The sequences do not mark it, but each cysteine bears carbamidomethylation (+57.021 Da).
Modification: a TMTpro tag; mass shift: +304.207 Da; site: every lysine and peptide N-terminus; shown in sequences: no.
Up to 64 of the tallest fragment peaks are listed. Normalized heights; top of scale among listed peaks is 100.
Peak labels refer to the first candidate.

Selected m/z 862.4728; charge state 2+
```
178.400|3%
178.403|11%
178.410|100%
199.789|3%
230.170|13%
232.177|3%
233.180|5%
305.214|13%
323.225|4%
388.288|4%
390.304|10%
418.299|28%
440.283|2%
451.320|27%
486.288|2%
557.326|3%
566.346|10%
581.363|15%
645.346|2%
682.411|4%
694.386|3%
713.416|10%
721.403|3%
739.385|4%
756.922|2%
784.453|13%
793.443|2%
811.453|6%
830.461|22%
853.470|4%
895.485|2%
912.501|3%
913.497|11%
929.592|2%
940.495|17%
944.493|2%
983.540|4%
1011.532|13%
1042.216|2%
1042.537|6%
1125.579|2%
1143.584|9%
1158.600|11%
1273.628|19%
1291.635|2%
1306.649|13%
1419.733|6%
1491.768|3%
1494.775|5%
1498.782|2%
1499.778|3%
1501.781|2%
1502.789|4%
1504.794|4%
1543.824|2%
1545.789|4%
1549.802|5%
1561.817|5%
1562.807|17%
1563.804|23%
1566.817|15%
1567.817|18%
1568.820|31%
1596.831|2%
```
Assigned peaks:
305.214  intact tag
390.304  a1
418.299  b1
451.320  y1
566.346  y2
581.363  b2
682.411  b3
713.416  y3
784.453  y4
793.443  b4-H2O
811.453  b4
853.470  precursor-H2O^2+
895.485  y5-H2O
912.501  a5
913.497  y5
940.495  b5
983.540  a6
1011.532  b6
1042.537  y6
1125.579  y7-H2O
1143.584  y7
1158.600  b7
1273.628  b8
1306.649  y8
Peptide candidates:
- LYTEEAFDK (confidence 99%)
Mods: only the fixed ones | Monoisotopic mass: 1722.9325 Da | Mass error: -0.9 ppm | Organism: Homo sapiens | Measured neutral mass: 1722.931 Da

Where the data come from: Origin (species): Homo sapiens. Recorded for this sample: strain: HCT116; material: cell lysate; extract: soluble fraction after 48-58 °C heat gradient; multiplexed treatments: water control, O-acetyl-ADP-ribose, ADP-ribose, nicotinamide, NAD, AMP (1 mM each). The digesting enzyme was trypsin. Mass spectrometer: Orbitrap Fusion Lumos. Fragmentation method: HCD.